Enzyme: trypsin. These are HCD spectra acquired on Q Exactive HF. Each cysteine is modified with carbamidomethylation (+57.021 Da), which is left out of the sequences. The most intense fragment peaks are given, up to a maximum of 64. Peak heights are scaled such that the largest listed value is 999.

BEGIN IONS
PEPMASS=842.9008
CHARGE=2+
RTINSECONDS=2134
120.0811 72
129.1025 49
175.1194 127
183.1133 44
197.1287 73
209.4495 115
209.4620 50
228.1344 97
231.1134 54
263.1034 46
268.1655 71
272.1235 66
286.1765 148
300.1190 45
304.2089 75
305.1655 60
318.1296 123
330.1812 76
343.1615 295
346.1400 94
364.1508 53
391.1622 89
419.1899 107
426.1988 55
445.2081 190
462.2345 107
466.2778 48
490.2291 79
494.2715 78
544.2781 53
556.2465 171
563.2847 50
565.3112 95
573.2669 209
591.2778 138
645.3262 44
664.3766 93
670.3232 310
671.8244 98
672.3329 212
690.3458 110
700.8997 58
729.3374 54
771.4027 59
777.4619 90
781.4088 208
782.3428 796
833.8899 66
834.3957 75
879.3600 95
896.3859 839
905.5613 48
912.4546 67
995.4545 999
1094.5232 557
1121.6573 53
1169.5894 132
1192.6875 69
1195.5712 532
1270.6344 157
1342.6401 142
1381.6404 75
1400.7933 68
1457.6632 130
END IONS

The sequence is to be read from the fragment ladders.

The neutral mass is 1683.787 Da for the 2+ precursor at m/z 842.9008.

Reading from the C-terminal end, the y series starts at water plus a proton (19.018):
y1 175.1194: +156.1016 = R
y3 419.1899: +244.0705 = a gap consistent with D + E, or M(+15.99) + P
y4 556.2465: +137.0566 = H
y6 782.3428: +226.0963 = a gap consistent with E + P
y7 896.3859: +114.0431 = N
y8 995.4545: +99.0686 = V
y9 1094.5232: +99.0687 = V
y10 1195.5712: +101.0480 = T
y11 1342.6401: +147.0689 = F
y12 1457.6632: +115.0231 = D
End of the y ladder to MH+: 227.13 = a gap consistent with A + R, or L/I + N, or Q + V

Reading from the N-terminal end, the b series starts at a proton (1.007):
b? 228.1344: +227.1271 = a gap consistent with A + R, or L/I + N, or Q + V
b? 343.1615: +115.0271 = D
b? 490.2291: +147.0676 = F
b? 591.2778: +101.0487 = T
b? 690.3458: +99.0680 = V
b? 1381.6404: +691.2946 = a stretch of undetermined residues
End of the b ladder to MH+ - H2O: 285.14 = a gap consistent with E + R, or V + W

Joining the ladders at b 1381.6404 and y 419.1899: 115.03 = D
Joining the ladders at b 1381.6404 and y 175.1194: 129.04 = E

Sequence with mass gaps: <227.1271>DFTVVN<226.0963>HDER.

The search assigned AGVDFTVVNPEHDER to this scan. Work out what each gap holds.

AGV accounts for the 227.1271 gap (calc. 227.127).
PE accounts for the 226.0963 gap (calc. 226.095).
Whole peptide: calculated 1683.785 Da, measured 1683.787.

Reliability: 99%
Marked peaks: imm(F) at 120.0811; y1 at 175.1194; b3 at 228.1344; internal-DF at 263.1034; internal-GVD at 272.1235; b4 at 343.1615; internal-DFT-18 at 346.1400; internal-DFT at 364.1508; y3 at 419.1899; a5 at 462.2345; b5 at 490.2291; y4 at 556.2465; a6 at 563.2847; b6-18 at 573.2669; b6 at 591.2778; y11^2 at 671.8244; b7-18 at 672.3329; b7 at 690.3458; y12^2 at 729.3374; b8-18 at 771.4027; y6 at 782.3428; precursor-18^2 at 833.8899; precursor-18^2 13C at 834.3957; y7-17 at 879.3600; y7 at 896.3859; y8 at 995.4545; y9 at 1094.5232; y10 at 1195.5712; y11 at 1342.6401; b13 at 1381.6404; y12 at 1457.6632